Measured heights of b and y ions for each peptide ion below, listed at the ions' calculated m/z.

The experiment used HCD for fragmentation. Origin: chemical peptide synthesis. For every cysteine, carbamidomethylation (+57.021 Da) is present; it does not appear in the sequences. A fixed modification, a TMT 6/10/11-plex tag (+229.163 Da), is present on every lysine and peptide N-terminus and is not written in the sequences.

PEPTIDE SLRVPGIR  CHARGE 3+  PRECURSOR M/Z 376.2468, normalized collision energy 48
> 175.12 / 99 (y1)
> 221.64 / 7 (y4++)
> 271.18 / 12 (y5++)
> 288.20 / 9 (y2)
> 293.70 / 56 (b3++)
> 317.20 / 100 (b1)
> 343.23 / 2 (b4++)
> 345.22 / 28 (y3)
> 349.23 / 2 (y6++)
> 391.76 / 3 (b5++)
> 405.77 / 2 (y7++)
> 420.27 / 3 (b6++)
> 430.29 / 26 (b2)
> 442.28 / 51 (y4)

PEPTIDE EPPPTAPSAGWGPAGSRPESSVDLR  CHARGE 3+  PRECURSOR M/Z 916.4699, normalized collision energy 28
> 175.12 / 5 (y1)
> 288.20 / 100 (y2)
> 359.21 / 61 (b1)
> 403.23 / 1 (y3)
> 456.27 / 7 (b2)
> 676.36 / 3 (y6)
> 714.37 / 1 (y14++)
> 822.46 / 5 (b6)
> 835.92 / 1 (y16++)
> 902.46 / 5 (y8)
> 923.48 / 2 (b17++)
> 963.48 / 4 (y19++)
> 999.00 / 1 (y20++)
> 1036.52 / 2 (b19++)
> 1098.05 / 6 (y22++)
> 1146.57 / 6 (y23++)
> 1195.10 / 38 (y24++)
> 1230.60 / 34 (b23++)

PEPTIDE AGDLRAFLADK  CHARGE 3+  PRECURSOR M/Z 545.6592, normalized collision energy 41
> 120.08 / 22 (immonium F)
> 301.21 / 9 (b1)
> 358.23 / 7 (b2)
> 371.72 / 11 (b5++)
> 376.28 / 41 (y1)
> 407.24 / 1 (b6++)
> 473.26 / 100 (b3)
> 480.78 / 3 (b7++)
> 491.30 / 16 (y2)
> 525.32 / 2 (y7++)
> 537.32 / 3 (b8++)
> 562.34 / 29 (y3)
> 572.84 / 4 (b9++)
> 581.86 / 96 (y8++)
> 586.34 / 6 (b4)
> 630.35 / 19 (b10++)
> 667.89 / 2 (y10++)
> 675.42 / 14 (y4)
> 742.44 / 1 (b5)
> 822.49 / 7 (y5)
> 893.53 / 7 (y6)

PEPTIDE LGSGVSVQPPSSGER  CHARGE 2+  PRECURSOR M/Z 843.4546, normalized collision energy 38
> 175.12 / 76 (y1)
> 304.16 / 4 (y2)
> 343.25 / 72 (b1)
> 361.18 / 12 (y3)
> 365.18 / 2 (y7++)
> 400.28 / 33 (b2)
> 448.22 / 12 (y4)
> 487.31 / 24 (b3)
> 535.25 / 6 (y5)
> 544.33 / 42 (b4)
> 632.30 / 15 (y6)
> 643.40 / 42 (b5)
> 729.35 / 100 (y7)
> 829.50 / 37 (b7)
> 857.41 / 16 (y8)
> 956.48 / 10 (y9)
> 957.56 / 70 (b8)
> 1043.51 / 23 (y10)
> 1054.61 / 1 (b9)
> 1142.58 / 4 (y11)
> 1199.60 / 11 (y12)
> 1286.63 / 8 (y13)
> 1343.66 / 34 (y14)

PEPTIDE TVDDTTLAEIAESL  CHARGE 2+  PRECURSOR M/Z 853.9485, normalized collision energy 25
> 132.10 / 6 (y1)
> 219.13 / 19 (y2)
> 348.18 / 8 (y3)
> 419.21 / 8 (y4)
> 532.30 / 5 (y5)
> 661.34 / 6 (y6)
> 761.39 / 6 (b5)
> 845.46 / 17 (y8)
> 862.44 / 25 (b6)
> 975.52 / 47 (b7)
> 1046.56 / 33 (b8)
> 1047.56 / 12 (y10)
> 1175.60 / 100 (b9)
> 1288.68 / 31 (b10)
> 1359.72 / 14 (b11)
> 1488.76 / 6 (b12)

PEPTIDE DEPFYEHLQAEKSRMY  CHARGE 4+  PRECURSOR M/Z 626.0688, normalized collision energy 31
> 182.08 / 6 (y1)
> 313.12 / 3 (y2)
> 345.20 / 12 (b1)
> 457.26 / 9 (y5++)
> 474.24 / 60 (b2)
> 497.94 / 55 (y10+++)
> 521.78 / 7 (y6++)
> 540.95 / 6 (y11+++)
> 556.25 / 2 (y4)
> 557.30 / 31 (y7++)
> 571.29 / 20 (b3)
> 574.27 / 55 (b7++)
> 595.30 / 11 (y12+++)
> 621.33 / 100 (y8++)
> 630.81 / 12 (b8++)
> 644.33 / 1 (y13+++)
> 649.34 / 3 (b12+++)
> 676.68 / 9 (y14+++)
> 677.87 / 89 (y9++)
> 694.84 / 5 (b9++)
> 718.36 / 50 (b4)
> 719.69 / 1 (y15+++)
> 730.36 / 3 (b10++)
> 746.40 / 42 (y10++)
> 794.88 / 1 (b11++)
> 810.92 / 21 (y11++)
> 881.42 / 14 (b5)
> 892.45 / 12 (y12++)
> 965.99 / 2 (y13++)
> 1010.47 / 28 (b6)
> 1014.51 / 2 (y14++)

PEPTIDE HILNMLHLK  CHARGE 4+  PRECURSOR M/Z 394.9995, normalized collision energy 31
> 184.12 / 11 (b1++)
> 240.66 / 3 (b2++)
> 297.20 / 4 (b3++)
> 313.71 / 38 (y3++)
> 354.22 / 48 (b4++)
> 367.23 / 100 (b1)
> 370.26 / 9 (y4++)
> 376.28 / 59 (y1)
> 419.74 / 8 (b5++)
> 435.78 / 6 (y5++)
> 476.29 / 2 (b6++)
> 480.31 / 35 (b2)
> 489.36 / 69 (y2)
> 492.80 / 17 (y6++)
> 549.34 / 12 (y7++)
> 593.40 / 4 (b3)
> 626.42 / 32 (y3)
> 707.44 / 12 (b4)
> 739.50 / 7 (y4)
> 838.48 / 9 (b5)
> 870.54 / 1 (y5)
> 951.56 / 4 (b6)